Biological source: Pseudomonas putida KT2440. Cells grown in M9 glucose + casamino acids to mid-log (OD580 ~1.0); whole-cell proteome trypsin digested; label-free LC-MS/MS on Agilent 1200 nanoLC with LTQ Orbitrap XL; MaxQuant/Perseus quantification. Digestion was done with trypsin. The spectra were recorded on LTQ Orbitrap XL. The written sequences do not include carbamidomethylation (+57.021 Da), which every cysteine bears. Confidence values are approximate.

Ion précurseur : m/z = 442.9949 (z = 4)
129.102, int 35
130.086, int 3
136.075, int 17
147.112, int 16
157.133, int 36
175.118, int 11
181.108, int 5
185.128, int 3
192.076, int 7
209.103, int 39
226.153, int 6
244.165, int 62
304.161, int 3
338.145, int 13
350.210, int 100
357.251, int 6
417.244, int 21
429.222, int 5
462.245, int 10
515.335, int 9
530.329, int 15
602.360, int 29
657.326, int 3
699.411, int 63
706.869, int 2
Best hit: AHEAGDKVKVDYVIPK
Match probability: 90%
Could also be: none close
Modified residues: none
Theoretical neutral mass: 1767.9519 Da
Precursor mass error: -0.8 ppm
Share of listed intensity explained: 50%
Backbone bonds with an ion: 7 of 15
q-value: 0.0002
Taxon: Pseudomonas putida
Observed mass: 1767.950 Da
Matched peaks:
* 147.112 = y1
* 244.165 = y2
* 357.251 = y3
* 417.244 = y7++
* 209.103 = b2
* 338.145 = b3
* 657.326 = b12++
* 706.869 = b13++
* 129.102 = y1-H2O
* 130.086 = y1-NH3
* 226.153 = y2-H2O
* 602.360 = y5-NH3
* 181.108 = a2
* 136.075 = Imm-Y